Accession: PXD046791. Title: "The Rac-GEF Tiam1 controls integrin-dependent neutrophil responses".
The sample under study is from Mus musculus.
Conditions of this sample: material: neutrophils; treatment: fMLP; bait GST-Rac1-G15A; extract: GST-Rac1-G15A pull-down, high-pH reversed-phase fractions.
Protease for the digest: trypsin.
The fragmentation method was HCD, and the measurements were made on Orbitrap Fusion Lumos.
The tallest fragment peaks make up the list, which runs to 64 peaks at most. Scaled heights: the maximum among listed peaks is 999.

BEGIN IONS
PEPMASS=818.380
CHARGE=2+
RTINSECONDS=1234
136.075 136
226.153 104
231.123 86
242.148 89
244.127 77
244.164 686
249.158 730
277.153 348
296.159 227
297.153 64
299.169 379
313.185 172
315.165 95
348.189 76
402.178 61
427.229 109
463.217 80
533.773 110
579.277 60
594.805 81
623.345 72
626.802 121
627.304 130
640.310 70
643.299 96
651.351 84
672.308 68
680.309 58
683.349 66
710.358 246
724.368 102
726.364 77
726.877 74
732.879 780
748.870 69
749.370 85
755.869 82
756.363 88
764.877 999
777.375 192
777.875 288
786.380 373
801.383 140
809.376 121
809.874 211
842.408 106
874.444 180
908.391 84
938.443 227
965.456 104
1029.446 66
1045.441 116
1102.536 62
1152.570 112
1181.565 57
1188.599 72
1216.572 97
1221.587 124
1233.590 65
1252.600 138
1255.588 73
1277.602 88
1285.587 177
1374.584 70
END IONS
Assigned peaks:
y8: 908.391
y9 +H: 1045.441
y12^2+ +ADK: 680.309
b2 +YI: 277.153
b3 +A: 348.189
b4 +D: 463.217
b7 +KHN: 842.408
b9 +M(ox)L: 1102.536
b11 +GG: 1216.572
y2-H2O: 242.148
y3-H2O: 402.178
b6-H2O: 710.358
b11-CH4SO: 1152.570
a2: 249.158
precursor-CH4SO^2+: 786.380
precursor-H2O^2+: 809.376
precursor-NH3^2+: 809.874
ADK internal: 315.165
imm Y: 136.075
Proposed sequence: YIADKHNM(ox)LGGC(cam)P(ox)K
Assignment confidence: possible, 45%
Other candidates: another sequence or form [possible, 55%]